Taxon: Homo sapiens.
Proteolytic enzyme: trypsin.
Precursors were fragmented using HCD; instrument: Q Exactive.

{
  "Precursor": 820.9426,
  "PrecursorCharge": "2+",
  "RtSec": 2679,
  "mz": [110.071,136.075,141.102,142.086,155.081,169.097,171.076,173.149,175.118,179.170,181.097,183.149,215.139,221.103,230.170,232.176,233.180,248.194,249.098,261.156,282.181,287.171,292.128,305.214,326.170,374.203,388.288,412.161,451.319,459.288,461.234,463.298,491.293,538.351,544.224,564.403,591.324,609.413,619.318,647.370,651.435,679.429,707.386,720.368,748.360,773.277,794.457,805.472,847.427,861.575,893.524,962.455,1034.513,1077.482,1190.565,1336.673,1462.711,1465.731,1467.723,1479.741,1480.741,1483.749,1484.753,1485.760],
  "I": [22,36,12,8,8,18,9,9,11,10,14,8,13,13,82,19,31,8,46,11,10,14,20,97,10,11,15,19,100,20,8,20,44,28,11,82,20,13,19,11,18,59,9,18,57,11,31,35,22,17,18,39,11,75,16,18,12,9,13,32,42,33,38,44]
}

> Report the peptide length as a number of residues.
Peptide length = 9 residues.

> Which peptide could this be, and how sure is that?
(tmtpro)-PGC(cam)EVDDLK(tmtpro)
Certainty: near certain
Other possibilities: none in contention

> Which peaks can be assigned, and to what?
y1 at 451.32 | y2 at 564.40 | y3 at 679.43 | y4 at 794.46 | y5 at 893.52 | b2 at 459.29 | b3 at 619.32 | b4 at 748.36 | b5 at 847.43 | b6 at 962.46 | b7 at 1077.48 | b8 at 1190.57 | a3 at 591.32 | a4 at 720.37 | tag ion at 305.21